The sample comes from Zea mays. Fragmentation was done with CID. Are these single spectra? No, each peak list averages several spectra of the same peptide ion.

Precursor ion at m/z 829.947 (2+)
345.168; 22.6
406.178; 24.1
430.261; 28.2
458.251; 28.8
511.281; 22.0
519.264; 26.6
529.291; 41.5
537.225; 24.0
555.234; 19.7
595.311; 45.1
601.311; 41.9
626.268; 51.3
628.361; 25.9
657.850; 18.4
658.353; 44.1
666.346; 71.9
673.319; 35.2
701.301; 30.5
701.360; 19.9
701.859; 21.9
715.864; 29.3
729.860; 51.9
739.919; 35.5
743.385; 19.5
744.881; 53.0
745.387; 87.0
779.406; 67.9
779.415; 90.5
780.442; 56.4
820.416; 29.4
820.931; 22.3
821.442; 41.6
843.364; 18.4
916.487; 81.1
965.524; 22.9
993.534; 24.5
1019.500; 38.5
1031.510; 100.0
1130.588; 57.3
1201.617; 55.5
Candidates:
#1 VASSLAVDHLASYGIR (prob. 0.99)
Chemical formula: C73H119N21O23
Monoisotopic mass: 1657.8788 Da
Intensity explained: 63%
Backbone bonds with an ion: 10 of 15
Stretches of unproven order: V1-A2, S12-R16
Marked peaks: 345.17 -> b4 | 430.26 -> a5 | 458.25 -> b5 | 511.28 -> b6-H2O | 529.29 -> b6 | 595.31 -> y5 | 601.31 -> y11^2 | 628.36 -> b7 | 666.35 -> y6 | 701.36 -> y13^2 | 701.86 -> y13^2 13C | 743.39 -> b8 | 744.88 -> y14^2 | 745.39 -> y14^2 13C | 779.42 -> y7 | 820.93 -> precursor-H2O^2 | 821.44 -> precursor-NH3^2 | 916.49 -> y8 | 965.52 -> a10 | 993.53 -> b10 | 1031.51 -> y9 | 1130.59 -> y10 | 1201.62 -> y11